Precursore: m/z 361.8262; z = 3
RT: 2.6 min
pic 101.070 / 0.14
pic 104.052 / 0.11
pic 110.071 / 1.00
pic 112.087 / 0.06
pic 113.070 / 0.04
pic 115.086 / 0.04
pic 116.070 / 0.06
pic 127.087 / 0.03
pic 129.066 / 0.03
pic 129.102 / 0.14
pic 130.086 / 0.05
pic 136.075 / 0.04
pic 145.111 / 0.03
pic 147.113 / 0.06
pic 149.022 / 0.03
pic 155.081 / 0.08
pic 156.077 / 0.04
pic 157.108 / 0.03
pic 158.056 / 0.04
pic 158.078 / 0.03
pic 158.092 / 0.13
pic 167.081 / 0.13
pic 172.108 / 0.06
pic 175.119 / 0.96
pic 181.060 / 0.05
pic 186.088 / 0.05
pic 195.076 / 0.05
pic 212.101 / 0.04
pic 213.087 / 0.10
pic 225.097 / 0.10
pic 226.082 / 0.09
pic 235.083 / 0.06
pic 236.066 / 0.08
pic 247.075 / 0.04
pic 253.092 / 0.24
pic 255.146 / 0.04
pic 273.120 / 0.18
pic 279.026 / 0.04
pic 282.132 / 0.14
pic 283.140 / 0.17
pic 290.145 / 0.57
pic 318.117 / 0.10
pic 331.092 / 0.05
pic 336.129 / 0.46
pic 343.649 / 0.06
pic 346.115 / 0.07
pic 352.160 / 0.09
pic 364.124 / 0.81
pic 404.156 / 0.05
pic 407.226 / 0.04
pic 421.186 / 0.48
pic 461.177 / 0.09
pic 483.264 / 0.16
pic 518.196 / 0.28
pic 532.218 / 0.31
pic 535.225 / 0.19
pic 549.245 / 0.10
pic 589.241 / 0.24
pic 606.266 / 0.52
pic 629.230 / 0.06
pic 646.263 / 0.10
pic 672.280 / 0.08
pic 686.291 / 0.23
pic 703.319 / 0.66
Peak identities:
175.12 → y1 +R
290.15 → y2 +D
421.19 → y3 +M
549.25 → y4 +Q
606.27 → y5 +G
703.32 → y6 +P
352.16 → y6++
535.23 → b5
157.11 → y1-H2O
158.09 → y1-NH3
273.12 → y2-NH3
404.16 → y3-NH3
532.22 → y4-NH3
589.24 → y5-NH3
686.29 → y6-NH3
343.65 → y6-NH3++
226.08 → b2-H2O
364.12 → b3-NH3
461.18 → b4-NH3
518.20 → b5-NH3
646.26 → b6-NH3
101.07 → a1
127.09 → int(PG-CO)
155.08 → int(PG)
186.09 → int(GQ)
225.10 → int(DH-CO)
247.08 → int(MD)
253.09 → int(DH)
283.14 → int(PGQ)
104.05 → M immonium
110.07 → H immonium
112.09 → R-NH3 immonium
Possible peptides: {"QDHPGQMDR": 0.99}
Modified residues: none | Molecular formula: C42H66N16O16S | Mass error: +0.4 ppm | Bond coverage: 6 of 8 | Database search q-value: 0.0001 | Order taken from the database: Q1-H3

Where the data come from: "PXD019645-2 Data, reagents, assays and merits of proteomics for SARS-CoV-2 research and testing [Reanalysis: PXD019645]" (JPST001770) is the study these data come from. The digest was prepared with trypsin. MS used: Orbitrap Fusion Lumos.